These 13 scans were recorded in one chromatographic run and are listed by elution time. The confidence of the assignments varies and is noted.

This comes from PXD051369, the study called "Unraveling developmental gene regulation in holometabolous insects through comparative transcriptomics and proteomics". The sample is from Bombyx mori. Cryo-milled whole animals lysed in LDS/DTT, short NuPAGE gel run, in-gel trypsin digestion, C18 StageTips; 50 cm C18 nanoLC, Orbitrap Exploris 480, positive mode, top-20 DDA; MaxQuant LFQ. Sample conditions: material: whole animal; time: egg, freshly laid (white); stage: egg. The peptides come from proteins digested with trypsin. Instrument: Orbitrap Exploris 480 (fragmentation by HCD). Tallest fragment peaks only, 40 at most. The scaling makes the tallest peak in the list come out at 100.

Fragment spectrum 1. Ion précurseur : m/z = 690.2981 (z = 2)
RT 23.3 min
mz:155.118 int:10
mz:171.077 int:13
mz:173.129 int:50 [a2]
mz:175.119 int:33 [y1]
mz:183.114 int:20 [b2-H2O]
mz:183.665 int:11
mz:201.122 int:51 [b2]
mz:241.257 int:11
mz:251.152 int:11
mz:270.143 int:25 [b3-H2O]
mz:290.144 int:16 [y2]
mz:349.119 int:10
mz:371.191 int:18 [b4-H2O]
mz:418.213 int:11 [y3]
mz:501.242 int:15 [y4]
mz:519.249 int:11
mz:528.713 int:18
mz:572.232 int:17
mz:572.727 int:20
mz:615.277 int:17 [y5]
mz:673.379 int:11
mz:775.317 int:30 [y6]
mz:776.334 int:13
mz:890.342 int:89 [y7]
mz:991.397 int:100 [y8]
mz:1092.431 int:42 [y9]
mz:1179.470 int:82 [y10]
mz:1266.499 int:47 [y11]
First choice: LSSTTDC[Carbamidomethyl]NT[Dehydrated]QDR
Posterior probability: 0.75
Runners-up: LSSTTDC[Carbamidomethyl]NTQD[Dehydrated]R (confidence 0.10)
Too few site-determining ions to place the modification firmly.
Neutral mass: 1378.582 Da

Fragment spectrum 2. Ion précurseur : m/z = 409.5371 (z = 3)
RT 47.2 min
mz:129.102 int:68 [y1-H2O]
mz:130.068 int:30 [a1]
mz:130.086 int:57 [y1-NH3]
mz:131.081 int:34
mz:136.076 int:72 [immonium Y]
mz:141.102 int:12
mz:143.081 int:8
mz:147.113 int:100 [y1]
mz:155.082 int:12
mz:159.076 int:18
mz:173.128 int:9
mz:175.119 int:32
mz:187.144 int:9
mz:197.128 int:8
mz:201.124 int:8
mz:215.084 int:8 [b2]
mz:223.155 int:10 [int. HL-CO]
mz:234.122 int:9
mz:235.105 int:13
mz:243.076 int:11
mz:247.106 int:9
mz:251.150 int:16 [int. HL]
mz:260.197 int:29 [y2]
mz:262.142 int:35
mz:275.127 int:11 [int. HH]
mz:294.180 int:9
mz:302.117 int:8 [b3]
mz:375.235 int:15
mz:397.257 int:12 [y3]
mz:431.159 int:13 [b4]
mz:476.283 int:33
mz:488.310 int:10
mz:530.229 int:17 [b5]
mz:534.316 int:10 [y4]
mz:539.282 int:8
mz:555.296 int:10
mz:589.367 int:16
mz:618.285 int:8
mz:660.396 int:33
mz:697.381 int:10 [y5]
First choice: [Delta:H(2)C(2)]-MGSEVYHHLK
Posterior probability: 0.90
Mass error: -1.6 ppm
Neutral mass: 1225.589 Da
Order taken from the database: M1-G2

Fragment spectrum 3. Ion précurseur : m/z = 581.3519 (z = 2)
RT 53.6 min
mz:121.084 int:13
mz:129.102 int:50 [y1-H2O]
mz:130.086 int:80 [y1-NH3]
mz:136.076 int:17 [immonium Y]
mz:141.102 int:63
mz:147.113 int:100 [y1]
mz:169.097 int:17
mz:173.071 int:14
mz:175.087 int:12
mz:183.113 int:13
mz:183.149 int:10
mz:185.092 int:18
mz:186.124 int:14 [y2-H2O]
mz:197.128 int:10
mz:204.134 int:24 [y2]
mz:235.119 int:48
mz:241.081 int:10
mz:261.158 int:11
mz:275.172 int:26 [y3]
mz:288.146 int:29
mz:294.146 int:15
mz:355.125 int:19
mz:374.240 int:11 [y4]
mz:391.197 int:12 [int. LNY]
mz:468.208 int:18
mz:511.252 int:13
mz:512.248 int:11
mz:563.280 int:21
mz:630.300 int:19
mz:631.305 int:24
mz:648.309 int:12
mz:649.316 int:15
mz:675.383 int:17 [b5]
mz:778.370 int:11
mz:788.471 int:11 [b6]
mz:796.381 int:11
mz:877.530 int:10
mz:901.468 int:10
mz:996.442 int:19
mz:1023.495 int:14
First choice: K[Carbamidomethyl]VLNYIVAGK
Posterior probability: 0.80
Runners-up: [Carbamidomethyl]-KVLNYIVAGK (confidence 0.10)
Too few site-determining ions to place the modification firmly.
Neutral mass: 1160.689 Da

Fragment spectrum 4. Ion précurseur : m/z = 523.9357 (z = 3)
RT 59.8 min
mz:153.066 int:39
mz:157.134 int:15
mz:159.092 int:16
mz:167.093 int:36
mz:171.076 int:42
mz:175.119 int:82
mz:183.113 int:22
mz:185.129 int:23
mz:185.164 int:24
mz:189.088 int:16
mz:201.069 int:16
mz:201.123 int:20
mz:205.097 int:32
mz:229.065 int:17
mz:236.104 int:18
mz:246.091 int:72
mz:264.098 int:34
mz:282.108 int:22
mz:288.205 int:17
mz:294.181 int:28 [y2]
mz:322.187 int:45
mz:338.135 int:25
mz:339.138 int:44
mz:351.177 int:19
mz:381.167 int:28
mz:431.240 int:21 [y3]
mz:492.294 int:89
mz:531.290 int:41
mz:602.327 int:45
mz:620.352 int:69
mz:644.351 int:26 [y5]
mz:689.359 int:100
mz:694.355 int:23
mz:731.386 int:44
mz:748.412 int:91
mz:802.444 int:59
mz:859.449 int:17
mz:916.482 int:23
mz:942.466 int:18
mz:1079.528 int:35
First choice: KYDYNQINVHFK at M+1
Posterior probability: 0.50
Neutral mass: 1568.785 Da (M+1 peak)

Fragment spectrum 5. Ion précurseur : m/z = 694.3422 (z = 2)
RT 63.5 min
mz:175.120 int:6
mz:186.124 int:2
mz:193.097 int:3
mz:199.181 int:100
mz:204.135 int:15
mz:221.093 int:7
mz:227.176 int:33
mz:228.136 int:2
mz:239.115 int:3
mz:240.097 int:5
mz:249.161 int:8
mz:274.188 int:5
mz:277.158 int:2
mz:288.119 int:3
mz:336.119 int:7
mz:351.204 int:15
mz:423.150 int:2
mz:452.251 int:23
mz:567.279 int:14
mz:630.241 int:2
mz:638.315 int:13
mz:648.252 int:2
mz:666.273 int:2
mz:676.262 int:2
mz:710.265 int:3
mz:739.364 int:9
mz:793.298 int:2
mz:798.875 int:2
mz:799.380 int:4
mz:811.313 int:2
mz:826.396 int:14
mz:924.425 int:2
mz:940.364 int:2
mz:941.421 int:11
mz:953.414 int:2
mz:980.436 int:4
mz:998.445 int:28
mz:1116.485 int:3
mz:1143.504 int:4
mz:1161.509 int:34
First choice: not identified
Neutral mass: 1386.670 Da

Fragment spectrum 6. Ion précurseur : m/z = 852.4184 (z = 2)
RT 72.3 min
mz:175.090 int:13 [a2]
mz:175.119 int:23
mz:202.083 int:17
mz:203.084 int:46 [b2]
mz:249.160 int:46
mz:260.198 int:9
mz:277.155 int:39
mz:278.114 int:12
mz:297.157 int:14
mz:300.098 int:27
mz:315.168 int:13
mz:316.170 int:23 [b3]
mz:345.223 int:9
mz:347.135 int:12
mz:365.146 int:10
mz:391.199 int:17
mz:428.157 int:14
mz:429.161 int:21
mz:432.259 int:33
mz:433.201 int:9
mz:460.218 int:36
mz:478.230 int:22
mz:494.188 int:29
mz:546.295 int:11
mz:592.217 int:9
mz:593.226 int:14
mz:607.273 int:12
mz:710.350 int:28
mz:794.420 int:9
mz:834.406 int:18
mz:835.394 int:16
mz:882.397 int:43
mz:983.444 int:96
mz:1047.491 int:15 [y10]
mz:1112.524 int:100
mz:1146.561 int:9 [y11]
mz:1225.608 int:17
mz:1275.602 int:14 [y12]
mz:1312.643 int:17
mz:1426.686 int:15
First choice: AMLIEVTSHSSLGAC[Carbamidomethyl]K
Posterior probability: 0.70
Neutral mass: 1702.822 Da

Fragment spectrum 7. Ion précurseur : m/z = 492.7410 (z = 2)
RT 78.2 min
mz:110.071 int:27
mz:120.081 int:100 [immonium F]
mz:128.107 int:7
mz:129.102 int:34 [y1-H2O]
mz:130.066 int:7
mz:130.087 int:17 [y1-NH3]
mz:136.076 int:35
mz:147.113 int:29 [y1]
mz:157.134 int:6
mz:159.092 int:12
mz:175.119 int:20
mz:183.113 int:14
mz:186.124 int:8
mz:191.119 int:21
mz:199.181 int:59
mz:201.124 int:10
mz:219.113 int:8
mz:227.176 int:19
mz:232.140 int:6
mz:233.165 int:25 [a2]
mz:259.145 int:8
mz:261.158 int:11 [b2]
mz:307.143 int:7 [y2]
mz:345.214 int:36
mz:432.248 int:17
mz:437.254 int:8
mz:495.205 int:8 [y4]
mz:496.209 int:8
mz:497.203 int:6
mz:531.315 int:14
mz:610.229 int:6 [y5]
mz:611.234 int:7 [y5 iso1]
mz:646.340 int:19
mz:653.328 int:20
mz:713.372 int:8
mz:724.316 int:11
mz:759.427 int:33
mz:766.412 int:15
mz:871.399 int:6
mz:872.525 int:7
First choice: LFIDMGC[Carbamidomethyl]K at M+1
Posterior probability: 0.90
Neutral mass: 983.467 Da (M+1 peak)
Order taken from the database: L1-F2, M5-G6

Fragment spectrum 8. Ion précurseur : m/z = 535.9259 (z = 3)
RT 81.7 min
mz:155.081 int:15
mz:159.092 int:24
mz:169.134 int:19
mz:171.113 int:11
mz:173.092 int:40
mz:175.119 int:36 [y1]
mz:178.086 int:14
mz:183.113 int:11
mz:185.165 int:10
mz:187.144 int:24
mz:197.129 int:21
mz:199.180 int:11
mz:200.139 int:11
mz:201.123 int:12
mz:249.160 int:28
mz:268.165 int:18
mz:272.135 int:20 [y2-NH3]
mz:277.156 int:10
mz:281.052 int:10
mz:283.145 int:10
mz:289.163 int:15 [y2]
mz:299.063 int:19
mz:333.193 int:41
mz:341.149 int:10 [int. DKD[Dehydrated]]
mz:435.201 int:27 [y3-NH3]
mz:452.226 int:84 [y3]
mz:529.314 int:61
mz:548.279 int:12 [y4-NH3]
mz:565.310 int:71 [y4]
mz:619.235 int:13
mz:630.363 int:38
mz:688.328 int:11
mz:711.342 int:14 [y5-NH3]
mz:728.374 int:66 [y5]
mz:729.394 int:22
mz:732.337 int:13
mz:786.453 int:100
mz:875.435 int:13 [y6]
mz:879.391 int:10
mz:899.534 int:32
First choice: YDKD[Dehydrated]NLFYIYNR
Posterior probability: 0.35
Runners-up: YD[Dehydrated]KDNLFYIYNR (confidence 0.35)
Too few site-determining ions to place the modification firmly.
Neutral mass: 1604.756 Da

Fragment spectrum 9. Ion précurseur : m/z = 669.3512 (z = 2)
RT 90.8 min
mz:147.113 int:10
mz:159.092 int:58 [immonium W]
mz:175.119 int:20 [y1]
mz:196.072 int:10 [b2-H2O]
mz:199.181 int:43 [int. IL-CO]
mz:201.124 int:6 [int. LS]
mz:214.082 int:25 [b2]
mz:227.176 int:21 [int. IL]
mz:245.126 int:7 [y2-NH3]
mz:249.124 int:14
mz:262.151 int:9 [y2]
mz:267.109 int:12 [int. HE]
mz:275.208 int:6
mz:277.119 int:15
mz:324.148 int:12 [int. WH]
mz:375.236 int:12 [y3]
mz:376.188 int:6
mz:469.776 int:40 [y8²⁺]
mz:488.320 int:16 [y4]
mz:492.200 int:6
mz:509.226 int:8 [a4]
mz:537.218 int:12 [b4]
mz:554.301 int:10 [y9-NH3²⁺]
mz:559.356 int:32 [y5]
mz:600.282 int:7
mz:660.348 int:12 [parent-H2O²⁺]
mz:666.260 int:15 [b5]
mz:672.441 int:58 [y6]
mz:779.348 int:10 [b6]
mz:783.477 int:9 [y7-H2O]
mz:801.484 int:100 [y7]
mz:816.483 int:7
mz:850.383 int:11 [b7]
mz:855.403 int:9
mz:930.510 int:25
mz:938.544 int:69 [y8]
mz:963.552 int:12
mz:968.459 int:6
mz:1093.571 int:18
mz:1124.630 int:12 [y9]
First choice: [Acetyl]-GNWHELAILSR
Posterior probability: 0.85
Mass error: -0.7 ppm
Neutral mass: 1336.688 Da
Order taken from the database: G1-N2

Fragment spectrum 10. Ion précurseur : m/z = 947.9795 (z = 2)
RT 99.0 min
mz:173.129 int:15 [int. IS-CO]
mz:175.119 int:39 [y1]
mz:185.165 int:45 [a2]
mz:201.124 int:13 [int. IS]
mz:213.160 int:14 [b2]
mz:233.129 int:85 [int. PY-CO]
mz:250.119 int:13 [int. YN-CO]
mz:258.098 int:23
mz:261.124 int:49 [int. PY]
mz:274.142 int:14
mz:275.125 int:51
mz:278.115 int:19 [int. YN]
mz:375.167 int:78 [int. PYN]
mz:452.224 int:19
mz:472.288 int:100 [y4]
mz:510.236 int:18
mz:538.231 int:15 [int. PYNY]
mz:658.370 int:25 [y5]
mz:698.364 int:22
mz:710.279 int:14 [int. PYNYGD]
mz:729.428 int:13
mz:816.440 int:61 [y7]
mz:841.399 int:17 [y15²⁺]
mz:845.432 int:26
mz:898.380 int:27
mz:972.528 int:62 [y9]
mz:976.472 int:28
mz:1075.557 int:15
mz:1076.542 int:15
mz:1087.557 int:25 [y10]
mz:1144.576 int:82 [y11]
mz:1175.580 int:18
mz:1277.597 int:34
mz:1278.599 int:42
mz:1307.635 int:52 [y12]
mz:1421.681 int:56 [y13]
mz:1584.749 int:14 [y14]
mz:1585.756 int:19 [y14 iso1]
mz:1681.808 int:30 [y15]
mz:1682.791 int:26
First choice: LVPYNYGDGVSAWPISR at M+1
Posterior probability: 0.99
Neutral mass: 1893.944 Da (M+1 peak)
Order taken from the database: L1-V2, G9-V10, S11-A12, P14-S16

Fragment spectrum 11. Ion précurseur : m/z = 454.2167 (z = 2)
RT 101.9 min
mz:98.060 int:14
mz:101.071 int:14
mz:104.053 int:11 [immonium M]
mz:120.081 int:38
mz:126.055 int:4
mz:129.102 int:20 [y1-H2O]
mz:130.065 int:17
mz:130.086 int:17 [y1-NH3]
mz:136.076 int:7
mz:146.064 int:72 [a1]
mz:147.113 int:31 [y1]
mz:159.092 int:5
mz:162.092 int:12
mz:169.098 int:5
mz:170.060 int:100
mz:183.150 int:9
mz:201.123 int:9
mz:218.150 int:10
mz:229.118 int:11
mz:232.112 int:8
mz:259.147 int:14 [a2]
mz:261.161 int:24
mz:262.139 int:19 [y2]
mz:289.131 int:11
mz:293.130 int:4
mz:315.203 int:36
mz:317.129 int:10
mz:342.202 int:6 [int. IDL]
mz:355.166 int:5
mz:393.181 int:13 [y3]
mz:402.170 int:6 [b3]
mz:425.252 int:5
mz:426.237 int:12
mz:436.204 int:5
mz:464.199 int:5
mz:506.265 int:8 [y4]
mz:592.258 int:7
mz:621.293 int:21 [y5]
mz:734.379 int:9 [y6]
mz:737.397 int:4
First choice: [Delta:H(2)C(2)]-M[Oxidation]IDLMDK
Posterior probability: 0.90
Mass error: -0.3 ppm
Neutral mass: 906.419 Da
Order taken from the database: none

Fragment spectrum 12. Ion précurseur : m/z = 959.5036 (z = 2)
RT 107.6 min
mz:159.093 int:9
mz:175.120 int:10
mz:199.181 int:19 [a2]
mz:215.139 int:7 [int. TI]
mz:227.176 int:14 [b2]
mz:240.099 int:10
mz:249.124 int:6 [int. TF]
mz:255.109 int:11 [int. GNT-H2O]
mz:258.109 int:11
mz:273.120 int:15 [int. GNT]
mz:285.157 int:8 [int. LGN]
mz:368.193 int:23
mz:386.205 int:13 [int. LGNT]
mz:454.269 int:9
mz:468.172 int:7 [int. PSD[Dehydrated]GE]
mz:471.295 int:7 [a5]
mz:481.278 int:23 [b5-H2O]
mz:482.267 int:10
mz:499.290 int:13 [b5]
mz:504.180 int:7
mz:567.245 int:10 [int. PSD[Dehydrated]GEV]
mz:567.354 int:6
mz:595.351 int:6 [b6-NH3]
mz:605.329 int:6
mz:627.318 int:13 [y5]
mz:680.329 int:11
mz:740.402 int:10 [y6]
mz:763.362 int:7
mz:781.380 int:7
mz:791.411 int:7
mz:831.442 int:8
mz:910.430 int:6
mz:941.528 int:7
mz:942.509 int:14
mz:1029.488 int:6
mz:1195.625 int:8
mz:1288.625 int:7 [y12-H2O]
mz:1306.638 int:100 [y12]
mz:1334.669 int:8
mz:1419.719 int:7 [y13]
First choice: ILGNTIPSD[Dehydrated]GEVLTFTMK
Posterior probability: 0.15
Runners-up: ILGNTIPS[Dehydrated]DGEVLTFTMK (confidence 0.10); ILGNTIPSDGE[Dehydrated]VLTFTMK (confidence 0.10)
Too few site-determining ions to place the modification firmly.
Neutral mass: 1916.993 Da

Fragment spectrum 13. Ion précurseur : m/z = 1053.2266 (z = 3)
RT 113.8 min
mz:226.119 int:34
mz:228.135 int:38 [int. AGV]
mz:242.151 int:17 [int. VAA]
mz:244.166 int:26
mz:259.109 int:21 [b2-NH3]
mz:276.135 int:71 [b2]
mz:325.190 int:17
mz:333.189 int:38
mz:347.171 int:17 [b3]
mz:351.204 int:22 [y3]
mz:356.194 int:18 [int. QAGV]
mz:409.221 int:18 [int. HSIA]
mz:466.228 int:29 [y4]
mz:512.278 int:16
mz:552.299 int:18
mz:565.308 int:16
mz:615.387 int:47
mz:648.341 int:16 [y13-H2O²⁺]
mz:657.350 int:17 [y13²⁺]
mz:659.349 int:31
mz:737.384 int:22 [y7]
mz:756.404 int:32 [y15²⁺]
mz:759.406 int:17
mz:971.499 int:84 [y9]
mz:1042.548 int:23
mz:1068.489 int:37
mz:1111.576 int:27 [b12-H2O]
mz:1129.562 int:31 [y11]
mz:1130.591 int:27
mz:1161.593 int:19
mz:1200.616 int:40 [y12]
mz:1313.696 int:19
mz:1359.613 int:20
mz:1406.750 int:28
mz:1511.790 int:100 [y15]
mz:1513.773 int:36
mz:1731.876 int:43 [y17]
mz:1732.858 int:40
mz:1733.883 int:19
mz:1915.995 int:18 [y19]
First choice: FQAGVANVAALSLAIGYPTIASAPHSIAN[Deamidated]GFK
Posterior probability: 0.90
Mass error: -0.9 ppm
Neutral mass: 3156.658 Da
Order taken from the database: F1-Q2, G4-L13, A14-I15, G16-Y17, P18-T19, S22-A23, P24-H25, S26-A28, G30-K32